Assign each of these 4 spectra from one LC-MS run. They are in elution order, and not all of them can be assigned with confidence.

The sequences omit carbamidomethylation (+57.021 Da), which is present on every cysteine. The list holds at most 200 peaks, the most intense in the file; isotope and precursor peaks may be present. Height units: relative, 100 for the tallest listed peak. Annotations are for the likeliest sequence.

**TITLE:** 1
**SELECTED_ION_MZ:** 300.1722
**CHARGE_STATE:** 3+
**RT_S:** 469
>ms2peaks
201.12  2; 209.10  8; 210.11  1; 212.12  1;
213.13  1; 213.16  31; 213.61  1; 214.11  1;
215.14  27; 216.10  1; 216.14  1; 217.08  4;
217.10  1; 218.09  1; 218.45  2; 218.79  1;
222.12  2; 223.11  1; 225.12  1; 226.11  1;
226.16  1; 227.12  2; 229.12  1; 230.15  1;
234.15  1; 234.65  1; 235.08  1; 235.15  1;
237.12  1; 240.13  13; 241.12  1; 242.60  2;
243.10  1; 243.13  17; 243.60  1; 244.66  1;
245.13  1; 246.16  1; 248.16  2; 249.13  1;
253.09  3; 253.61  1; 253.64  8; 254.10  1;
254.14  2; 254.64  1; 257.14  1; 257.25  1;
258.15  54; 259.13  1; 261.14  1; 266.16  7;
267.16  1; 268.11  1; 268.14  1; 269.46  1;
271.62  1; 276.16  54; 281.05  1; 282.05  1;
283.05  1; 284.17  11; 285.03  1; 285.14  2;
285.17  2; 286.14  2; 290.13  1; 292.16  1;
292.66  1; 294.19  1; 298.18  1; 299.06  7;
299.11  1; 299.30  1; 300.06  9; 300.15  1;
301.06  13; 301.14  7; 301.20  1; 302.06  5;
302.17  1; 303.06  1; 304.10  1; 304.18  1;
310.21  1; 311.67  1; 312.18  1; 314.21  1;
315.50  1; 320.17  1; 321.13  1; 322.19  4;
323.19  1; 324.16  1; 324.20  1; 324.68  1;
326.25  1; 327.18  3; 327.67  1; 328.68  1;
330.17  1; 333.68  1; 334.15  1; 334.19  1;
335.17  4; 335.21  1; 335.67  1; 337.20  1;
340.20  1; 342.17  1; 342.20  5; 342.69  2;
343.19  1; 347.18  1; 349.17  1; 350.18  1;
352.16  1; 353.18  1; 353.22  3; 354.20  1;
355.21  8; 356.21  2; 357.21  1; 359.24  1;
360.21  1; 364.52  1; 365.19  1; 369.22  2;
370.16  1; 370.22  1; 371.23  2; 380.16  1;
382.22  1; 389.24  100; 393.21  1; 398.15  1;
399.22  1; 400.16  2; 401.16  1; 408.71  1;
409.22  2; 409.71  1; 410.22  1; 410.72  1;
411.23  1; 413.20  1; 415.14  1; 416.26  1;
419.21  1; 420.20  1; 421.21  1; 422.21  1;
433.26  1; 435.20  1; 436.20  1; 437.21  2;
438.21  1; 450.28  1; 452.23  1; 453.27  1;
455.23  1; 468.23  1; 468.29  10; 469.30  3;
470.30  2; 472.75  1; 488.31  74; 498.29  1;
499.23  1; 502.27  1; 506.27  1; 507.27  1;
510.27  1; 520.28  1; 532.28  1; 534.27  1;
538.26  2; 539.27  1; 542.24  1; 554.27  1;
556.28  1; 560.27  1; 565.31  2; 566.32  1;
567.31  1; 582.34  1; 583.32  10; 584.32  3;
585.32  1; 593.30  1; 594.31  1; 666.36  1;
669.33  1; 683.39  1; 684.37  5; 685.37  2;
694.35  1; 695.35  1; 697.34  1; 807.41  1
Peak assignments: none
Proposed peptide: unidentified

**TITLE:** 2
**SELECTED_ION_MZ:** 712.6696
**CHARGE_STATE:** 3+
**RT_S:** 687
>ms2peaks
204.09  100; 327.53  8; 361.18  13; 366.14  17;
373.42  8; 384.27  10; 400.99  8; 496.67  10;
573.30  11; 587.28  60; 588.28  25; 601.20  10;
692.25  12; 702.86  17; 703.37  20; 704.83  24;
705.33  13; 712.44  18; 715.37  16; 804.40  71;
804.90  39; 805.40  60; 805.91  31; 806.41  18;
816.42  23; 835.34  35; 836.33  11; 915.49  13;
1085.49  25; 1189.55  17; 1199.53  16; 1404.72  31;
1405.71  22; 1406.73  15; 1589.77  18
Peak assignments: none
Proposed peptide: unknown

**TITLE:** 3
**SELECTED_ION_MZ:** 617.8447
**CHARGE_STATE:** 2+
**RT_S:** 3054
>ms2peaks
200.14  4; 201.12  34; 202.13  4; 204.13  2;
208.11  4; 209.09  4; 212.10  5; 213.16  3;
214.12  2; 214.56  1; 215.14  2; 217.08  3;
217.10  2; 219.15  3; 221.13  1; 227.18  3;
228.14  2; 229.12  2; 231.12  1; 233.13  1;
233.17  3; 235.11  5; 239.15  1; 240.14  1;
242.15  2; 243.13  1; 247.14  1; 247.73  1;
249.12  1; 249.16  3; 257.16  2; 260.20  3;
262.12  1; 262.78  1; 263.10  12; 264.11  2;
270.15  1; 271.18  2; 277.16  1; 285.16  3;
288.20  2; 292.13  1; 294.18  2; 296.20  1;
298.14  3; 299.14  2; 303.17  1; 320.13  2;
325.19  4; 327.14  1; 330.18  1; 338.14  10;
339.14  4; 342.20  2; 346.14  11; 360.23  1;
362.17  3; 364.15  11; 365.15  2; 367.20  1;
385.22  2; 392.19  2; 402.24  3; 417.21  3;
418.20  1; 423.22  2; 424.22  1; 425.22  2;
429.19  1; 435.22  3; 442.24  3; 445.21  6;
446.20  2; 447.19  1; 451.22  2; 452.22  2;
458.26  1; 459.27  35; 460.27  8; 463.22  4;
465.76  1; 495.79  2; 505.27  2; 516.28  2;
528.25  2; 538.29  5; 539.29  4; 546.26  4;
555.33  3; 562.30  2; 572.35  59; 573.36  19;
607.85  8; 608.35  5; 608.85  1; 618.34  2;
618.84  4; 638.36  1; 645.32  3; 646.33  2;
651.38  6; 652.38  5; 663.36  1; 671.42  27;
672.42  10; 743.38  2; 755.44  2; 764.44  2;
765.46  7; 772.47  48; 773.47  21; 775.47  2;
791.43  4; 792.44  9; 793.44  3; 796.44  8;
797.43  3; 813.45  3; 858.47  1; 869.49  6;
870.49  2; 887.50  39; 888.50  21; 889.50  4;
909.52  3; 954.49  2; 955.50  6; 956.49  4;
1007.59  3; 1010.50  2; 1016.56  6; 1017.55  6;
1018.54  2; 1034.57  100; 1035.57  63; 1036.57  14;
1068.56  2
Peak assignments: none
Proposed peptide: unassigned

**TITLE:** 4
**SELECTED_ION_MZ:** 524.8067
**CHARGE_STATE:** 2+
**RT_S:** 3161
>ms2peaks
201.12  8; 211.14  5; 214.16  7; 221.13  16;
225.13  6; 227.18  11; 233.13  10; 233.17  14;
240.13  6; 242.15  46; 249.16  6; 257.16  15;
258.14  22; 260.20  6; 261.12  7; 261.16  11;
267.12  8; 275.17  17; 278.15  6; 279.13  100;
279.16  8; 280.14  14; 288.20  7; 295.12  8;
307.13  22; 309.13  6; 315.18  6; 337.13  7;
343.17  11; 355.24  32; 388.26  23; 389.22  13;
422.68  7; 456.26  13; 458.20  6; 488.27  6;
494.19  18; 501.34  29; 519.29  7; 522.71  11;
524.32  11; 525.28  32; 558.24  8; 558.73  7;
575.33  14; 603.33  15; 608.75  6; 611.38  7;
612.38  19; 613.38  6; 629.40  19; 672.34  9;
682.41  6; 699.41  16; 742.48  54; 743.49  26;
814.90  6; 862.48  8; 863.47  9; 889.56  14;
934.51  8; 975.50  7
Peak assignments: none
Proposed peptide: unassigned

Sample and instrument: Taxon: Galleria mellonella. Experimental condition: material: saliva; time: larva; medium: beeswax. Digestion protease: trypsin. Source instrument: Q Exactive HF.